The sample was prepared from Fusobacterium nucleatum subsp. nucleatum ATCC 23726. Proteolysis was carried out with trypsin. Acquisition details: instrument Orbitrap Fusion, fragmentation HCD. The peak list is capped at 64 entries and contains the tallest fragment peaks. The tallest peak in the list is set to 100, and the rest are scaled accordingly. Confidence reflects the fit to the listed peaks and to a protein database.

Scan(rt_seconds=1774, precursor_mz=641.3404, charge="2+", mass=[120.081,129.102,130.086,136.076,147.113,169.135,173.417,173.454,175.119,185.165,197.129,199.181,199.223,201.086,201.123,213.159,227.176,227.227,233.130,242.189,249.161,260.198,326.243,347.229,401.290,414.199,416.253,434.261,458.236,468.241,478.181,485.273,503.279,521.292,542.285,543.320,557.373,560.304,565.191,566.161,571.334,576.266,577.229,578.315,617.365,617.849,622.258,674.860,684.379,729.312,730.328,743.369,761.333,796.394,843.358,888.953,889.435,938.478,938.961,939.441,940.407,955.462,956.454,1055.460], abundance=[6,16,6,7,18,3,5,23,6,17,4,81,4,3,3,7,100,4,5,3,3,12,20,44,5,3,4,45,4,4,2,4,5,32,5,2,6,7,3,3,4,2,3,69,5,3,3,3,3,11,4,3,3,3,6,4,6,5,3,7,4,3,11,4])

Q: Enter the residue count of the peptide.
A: Residues: 12.

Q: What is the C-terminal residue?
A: Residue: lysine (K).

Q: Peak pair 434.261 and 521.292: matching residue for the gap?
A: A gap of 87.031 fits serine (S), residue mass 87.032.

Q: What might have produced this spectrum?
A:
1. ILVINC(triox)GSSSLK, highly likely

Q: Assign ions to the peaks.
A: [(147.113, "y1"), (260.198, "y2"), (347.229, "y3"), (434.261, "y4"), (521.292, "y5"), (578.315, "y6"), (729.312, "y7"), (843.358, "y8"), (227.176, "b2"), (326.243, "b3"), (129.102, "y1-H2O"), (130.086, "y1-NH3"), (416.253, "y4-H2O"), (503.279, "y5-H2O"), (560.304, "y6-H2O"), (743.369, "b7-H2O"), (199.181, "a2"), (185.165, "int(LV-CO)"), (201.123, "int(SL)"), (213.159, "int(LV)")]